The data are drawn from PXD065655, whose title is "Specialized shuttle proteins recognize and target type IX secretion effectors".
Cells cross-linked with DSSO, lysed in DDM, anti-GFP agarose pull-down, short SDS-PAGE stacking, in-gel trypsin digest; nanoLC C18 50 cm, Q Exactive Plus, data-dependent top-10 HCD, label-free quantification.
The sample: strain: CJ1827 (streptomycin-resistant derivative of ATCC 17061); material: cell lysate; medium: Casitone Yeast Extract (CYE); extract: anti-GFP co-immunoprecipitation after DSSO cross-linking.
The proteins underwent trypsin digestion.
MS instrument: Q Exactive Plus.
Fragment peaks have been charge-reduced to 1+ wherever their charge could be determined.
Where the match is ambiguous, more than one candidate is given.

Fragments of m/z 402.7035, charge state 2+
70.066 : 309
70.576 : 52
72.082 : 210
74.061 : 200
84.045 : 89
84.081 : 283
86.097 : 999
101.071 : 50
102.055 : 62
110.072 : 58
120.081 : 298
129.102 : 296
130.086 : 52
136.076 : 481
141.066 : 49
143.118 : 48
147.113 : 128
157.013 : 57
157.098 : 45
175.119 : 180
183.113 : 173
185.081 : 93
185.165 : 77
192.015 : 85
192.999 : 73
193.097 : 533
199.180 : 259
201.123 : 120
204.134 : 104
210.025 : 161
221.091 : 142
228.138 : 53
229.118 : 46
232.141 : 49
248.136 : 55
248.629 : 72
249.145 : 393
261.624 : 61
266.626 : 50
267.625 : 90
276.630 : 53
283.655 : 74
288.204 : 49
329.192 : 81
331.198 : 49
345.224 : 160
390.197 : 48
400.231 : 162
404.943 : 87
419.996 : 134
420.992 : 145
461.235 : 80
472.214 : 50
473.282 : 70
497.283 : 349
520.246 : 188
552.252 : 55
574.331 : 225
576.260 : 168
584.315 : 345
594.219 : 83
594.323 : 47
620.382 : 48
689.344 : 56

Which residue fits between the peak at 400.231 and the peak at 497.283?
The gap comes to 97.052. The residue that fits is proline (P), residue mass 97.053.

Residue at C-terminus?
Arginine, i.e. R.

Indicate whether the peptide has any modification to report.
The answer is no.

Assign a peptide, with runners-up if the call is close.
GYSPAGPR
Probability: 0.98
Alternatives: n/a

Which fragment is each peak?
- y1, 175.119
- y3, 329.192
- y4, 400.231
- y5, 497.283
- y5++, 249.145
- y6, 584.315
- b2, 221.091
- y6-H2O++, 283.655
- a2, 193.097
- P immonium, 70.066
- Y immonium, 136.076